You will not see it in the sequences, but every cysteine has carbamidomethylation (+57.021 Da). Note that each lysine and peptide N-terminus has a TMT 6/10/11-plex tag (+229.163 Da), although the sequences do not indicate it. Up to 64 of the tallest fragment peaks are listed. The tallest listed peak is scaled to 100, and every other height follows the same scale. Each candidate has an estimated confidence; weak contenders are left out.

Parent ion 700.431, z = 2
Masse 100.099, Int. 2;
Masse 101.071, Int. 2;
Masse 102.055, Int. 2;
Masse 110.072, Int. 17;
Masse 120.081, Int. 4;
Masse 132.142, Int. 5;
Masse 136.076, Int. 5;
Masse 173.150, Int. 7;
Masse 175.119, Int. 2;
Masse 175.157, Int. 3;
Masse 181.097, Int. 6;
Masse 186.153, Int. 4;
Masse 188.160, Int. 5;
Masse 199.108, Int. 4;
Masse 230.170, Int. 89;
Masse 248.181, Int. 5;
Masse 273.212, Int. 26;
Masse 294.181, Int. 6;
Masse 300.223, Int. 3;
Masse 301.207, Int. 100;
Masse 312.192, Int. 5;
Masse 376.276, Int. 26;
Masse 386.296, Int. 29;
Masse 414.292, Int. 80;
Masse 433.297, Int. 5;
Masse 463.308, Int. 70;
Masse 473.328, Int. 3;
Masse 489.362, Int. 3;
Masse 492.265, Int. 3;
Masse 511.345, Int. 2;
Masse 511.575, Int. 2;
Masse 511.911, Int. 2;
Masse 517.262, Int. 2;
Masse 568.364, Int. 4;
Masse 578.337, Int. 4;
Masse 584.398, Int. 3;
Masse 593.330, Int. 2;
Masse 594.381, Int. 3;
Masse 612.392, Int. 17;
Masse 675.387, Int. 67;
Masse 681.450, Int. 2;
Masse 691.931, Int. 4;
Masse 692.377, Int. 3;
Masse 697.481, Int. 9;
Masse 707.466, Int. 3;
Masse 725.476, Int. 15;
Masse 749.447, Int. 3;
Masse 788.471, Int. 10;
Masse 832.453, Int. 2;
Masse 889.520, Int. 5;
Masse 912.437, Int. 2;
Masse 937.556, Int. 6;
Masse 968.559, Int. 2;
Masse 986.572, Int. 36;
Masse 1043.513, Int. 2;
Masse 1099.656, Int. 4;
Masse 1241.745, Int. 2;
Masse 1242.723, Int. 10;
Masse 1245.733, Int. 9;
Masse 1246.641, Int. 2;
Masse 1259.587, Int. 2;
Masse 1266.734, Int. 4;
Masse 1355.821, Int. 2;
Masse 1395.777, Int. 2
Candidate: ALPTLPDSK
Probability correct: 0.99
PTMs: only the fixed ones; Formula: C58[13C]8H112N12[15N]2O18; Cleavages seen: 8 of 8; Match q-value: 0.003; Peptide ends: one end was not made by the enzyme
Fragment annotation:
Masse 100.099, Int. 2 = unassigned;
Masse 101.071, Int. 2 = unassigned;
Masse 102.055, Int. 2 = unassigned;
Masse 110.072, Int. 17 = unassigned;
Masse 120.081, Int. 4 = unassigned;
Masse 132.142, Int. 5 = unassigned;
Masse 136.076, Int. 5 = unassigned;
Masse 173.150, Int. 7 = unassigned;
Masse 175.119, Int. 2 = unassigned;
Masse 175.157, Int. 3 = unassigned;
Masse 181.097, Int. 6 = internal PT-H2O;
Masse 186.153, Int. 4 = unassigned;
Masse 188.160, Int. 5 = unassigned;
Masse 199.108, Int. 4 = internal PT;
Masse 230.170, Int. 89 = intact tag;
Masse 248.181, Int. 5 = unassigned;
Masse 273.212, Int. 26 = a(1);
Masse 294.181, Int. 6 = internal LPT-H2O;
Masse 300.223, Int. 3 = unassigned;
Masse 301.207, Int. 100 = b(1);
Masse 312.192, Int. 5 = internal LPT;
Masse 376.276, Int. 26 = y(1);
Masse 386.296, Int. 29 = a(2);
Masse 414.292, Int. 80 = b(2);
Masse 433.297, Int. 5 = unassigned;
Masse 463.308, Int. 70 = y(2);
Masse 473.328, Int. 3 = unassigned;
Masse 489.362, Int. 3 = unassigned;
Masse 492.265, Int. 3 = unassigned;
Masse 511.345, Int. 2 = b(3);
Masse 511.575, Int. 2 = unassigned;
Masse 511.911, Int. 2 = unassigned;
Masse 517.262, Int. 2 = unassigned;
Masse 568.364, Int. 4 = unassigned;
Masse 578.337, Int. 4 = y(3);
Masse 584.398, Int. 3 = a(4);
Masse 593.330, Int. 2 = unassigned;
Masse 594.381, Int. 3 = b(4)-H2O;
Masse 612.392, Int. 17 = b(4);
Masse 675.387, Int. 67 = y(4);
Masse 681.450, Int. 2 = unassigned;
Masse 691.931, Int. 4 = unassigned;
Masse 692.377, Int. 3 = unassigned;
Masse 697.481, Int. 9 = a(5);
Masse 707.466, Int. 3 = b(5)-H2O;
Masse 725.476, Int. 15 = b(5);
Masse 749.447, Int. 3 = unassigned;
Masse 788.471, Int. 10 = y(5);
Masse 832.453, Int. 2 = unassigned;
Masse 889.520, Int. 5 = y(6);
Masse 912.437, Int. 2 = unassigned;
Masse 937.556, Int. 6 = b(7);
Masse 968.559, Int. 2 = y(7)-H2O;
Masse 986.572, Int. 36 = y(7);
Masse 1043.513, Int. 2 = unassigned;
Masse 1099.656, Int. 4 = y(8);
Masse 1241.745, Int. 2 = unassigned;
Masse 1242.723, Int. 10 = unassigned;
Masse 1245.733, Int. 9 = unassigned;
Masse 1246.641, Int. 2 = unassigned;
Masse 1259.587, Int. 2 = unassigned;
Masse 1266.734, Int. 4 = unassigned;
Masse 1355.821, Int. 2 = unassigned;
Masse 1395.777, Int. 2 = unassigned

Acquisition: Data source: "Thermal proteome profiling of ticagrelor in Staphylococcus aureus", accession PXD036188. The sample is from Staphylococcus aureus. Sample details: tmt mix: ticagrelor doses and temperatures (2D thermal proteome profiling). Proteins were proteolysed with trypsin. Data acquired on Q Exactive.